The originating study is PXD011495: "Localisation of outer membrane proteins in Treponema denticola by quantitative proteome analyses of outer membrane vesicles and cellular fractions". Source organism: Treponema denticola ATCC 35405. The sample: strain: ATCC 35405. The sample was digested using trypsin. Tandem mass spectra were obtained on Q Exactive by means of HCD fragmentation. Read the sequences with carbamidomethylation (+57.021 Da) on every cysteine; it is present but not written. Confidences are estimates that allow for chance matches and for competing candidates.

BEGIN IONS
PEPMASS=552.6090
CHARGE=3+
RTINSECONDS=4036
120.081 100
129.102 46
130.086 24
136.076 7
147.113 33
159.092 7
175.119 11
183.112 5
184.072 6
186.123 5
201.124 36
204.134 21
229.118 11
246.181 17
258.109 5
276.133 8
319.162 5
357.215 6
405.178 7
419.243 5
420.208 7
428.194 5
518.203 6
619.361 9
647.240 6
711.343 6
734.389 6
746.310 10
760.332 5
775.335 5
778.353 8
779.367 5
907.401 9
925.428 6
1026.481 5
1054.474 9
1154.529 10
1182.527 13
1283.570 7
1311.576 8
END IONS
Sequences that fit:
#1 VEMDRDIFFQEVK - good
Modifications: none | Elemental formula: C74H114N18O23S | Intensity explained: 61% | Protein's organism: Treponema denticola | Observed mass: 1654.805 Da
Fragment ions: 120.081 -> Imm-F, 129.102 -> y1-H2O, 130.086 -> y1-NH3, 147.113 -> y1, 201.124 -> a2, 229.118 -> b2, 246.181 -> y2, 258.109 -> int QE, 276.133 -> int FQ, 357.215 -> y3-H2O, 405.178 -> int FQE, 518.203 -> int MDRD, 746.310 -> b6